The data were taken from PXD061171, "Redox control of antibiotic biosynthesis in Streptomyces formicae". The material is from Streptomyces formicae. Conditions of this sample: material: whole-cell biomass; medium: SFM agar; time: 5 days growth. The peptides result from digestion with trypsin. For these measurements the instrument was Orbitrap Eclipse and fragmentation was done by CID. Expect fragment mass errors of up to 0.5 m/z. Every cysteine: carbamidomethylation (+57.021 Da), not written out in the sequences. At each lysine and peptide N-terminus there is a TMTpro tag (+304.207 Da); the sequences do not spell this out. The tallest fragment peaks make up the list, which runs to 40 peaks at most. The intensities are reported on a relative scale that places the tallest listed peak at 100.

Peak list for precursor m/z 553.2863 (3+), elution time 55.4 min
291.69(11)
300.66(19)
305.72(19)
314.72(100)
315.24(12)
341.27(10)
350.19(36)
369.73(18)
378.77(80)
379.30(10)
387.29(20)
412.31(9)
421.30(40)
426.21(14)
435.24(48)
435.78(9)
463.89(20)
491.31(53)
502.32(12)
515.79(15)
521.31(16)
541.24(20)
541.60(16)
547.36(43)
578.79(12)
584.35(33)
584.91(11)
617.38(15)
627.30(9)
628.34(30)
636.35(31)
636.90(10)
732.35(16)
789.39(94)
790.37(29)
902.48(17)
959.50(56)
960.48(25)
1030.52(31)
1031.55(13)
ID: AN[Deamidated]HAGLGDDDVLR - 98%
Modifications: deamidation on N2; Elemental formula: C63[13C]7H113N19[15N]2O25; Theoretical neutral mass: 1656.8392 Da; Mass error: -1.3 ppm; Neutral mass: 1656.837 Da
Peak labels:
- 314.72: b3 2+
- 789.39: y7
- 378.77: b5 2+
- 959.50: y9
- 491.31: b2
- 435.24: b6 2+
- 547.36: p-H2O 3+
- 350.19: b4 2+
- 584.35: y11 2+
- 1030.52: y10
- 636.35: b10 2+
- 628.34: b3
- 790.37: y7 isotope
- 960.48: y9 isotope
- 463.89: b7 2+
- 387.29: y3
- 902.48: y8
- 732.35: y6
- 521.31: b8 2+
- 515.79: y10 2+
- 617.38: y5
- 426.21: b6-H2O 2+
- 1031.55: y10 isotope
- 502.32: y4
- 578.79: b9 2+
- 627.30: b10-H2O 2+